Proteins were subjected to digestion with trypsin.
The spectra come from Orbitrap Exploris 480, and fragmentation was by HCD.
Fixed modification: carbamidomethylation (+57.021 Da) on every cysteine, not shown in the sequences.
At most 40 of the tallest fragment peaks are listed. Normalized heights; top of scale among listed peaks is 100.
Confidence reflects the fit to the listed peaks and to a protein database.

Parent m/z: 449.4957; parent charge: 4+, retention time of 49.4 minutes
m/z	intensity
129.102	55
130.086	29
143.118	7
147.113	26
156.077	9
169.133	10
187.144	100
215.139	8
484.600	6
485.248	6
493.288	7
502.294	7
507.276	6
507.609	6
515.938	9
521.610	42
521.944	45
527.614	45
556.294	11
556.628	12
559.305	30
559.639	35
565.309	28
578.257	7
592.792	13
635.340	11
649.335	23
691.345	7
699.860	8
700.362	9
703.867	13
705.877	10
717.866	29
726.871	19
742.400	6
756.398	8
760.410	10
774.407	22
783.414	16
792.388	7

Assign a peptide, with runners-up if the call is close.
TLERYEHALREIHK
Confidence in the match: firm

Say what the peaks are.
| m/z | ion |
|---|---|
| 147.113 | y1 |
| 502.294 | y8^2+ |
| 484.600 | y11^3+ |
| 527.614 | y12^3+ |
| 565.309 | y13^3+ |
| 215.139 | b2 |
| 792.388 | b6 |
| 635.340 | b10^2+ |
| 699.860 | b11^2+ |
| 756.398 | b12^2+ |
| 129.102 | y1-H2O |
| 130.086 | y1-NH3 |
| 493.288 | y8-H2O^2+ |
| 691.345 | b11-NH3^2+ |
| 187.144 | a2 |
| 578.257 | int ERYE |
| 700.362 | b11^2+ M+1 |

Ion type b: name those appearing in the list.
b2, b6, b10, b11 and b12.

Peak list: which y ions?
y1, y8, y11, y12 and y13.

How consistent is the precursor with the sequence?
A theoretical m/z of 449.4957 puts the error at 0.0 ppm.